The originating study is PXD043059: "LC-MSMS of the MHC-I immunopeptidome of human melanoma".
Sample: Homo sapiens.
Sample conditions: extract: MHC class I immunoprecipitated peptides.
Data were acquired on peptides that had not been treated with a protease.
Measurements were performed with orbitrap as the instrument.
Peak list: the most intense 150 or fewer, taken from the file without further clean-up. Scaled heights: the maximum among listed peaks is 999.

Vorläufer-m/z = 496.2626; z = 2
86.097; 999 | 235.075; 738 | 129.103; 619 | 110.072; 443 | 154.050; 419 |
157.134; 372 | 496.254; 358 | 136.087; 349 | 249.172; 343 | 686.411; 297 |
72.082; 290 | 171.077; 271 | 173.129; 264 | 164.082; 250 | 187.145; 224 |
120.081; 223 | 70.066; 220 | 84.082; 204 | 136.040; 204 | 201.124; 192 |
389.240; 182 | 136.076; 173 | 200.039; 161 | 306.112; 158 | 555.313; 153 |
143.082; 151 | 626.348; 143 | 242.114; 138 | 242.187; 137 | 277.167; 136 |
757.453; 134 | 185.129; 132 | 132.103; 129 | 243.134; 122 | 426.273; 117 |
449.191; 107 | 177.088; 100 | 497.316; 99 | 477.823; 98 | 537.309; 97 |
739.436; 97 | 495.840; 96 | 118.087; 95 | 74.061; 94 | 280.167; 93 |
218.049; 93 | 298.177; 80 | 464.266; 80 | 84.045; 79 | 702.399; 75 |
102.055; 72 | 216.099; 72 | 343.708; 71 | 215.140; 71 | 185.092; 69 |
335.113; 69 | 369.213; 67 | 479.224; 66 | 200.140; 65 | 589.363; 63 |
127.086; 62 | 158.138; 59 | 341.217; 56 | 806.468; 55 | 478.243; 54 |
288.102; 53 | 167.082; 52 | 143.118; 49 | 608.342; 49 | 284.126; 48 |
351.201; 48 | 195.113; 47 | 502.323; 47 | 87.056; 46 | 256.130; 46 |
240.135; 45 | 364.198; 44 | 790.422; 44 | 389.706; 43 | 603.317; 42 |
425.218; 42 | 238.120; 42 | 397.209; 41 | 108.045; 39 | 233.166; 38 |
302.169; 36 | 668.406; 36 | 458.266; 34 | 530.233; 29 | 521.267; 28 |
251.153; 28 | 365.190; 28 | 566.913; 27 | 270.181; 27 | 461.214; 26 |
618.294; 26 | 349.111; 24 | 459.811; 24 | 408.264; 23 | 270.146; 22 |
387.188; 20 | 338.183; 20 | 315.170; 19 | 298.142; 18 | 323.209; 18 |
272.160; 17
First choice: SM[+15.9949]APSLKEL
Confidence: 99%
Modified residues: oxidation on M2 | Elemental formula: C42H74N10O15S | Mass error: +5.1 ppm | Cleavages seen: 6 of 8 | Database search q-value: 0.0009 | From protein: Little elongation complex subunit 2 (ICE2, Q659A1) | Residues: 35-43 | Precursor neutral mass: 990.511 Da
Marked peaks:
70.066,immonium P
84.045,immonium E-H2O
84.082,immonium K-NH3
86.097,immonium L/I
102.055,immonium E
132.103,y1
171.077,b2-CH4SO
235.075,b2
238.120,int. APS-H2O
242.114,b3-CH4SO
243.134,y2-H2O
256.130,int. APS
280.167,int. PSL-H2O
288.102,b3-H2O
298.177,int. PSL
306.112,b3
343.708,y6²⁺
369.213,int. APSL
389.240,y3
426.273,int. PSLK
502.323,y4
555.313,int. PSLKE
589.363,y5
668.406,y6-H2O
686.411,y6
739.436,y7-H2O
757.453,y7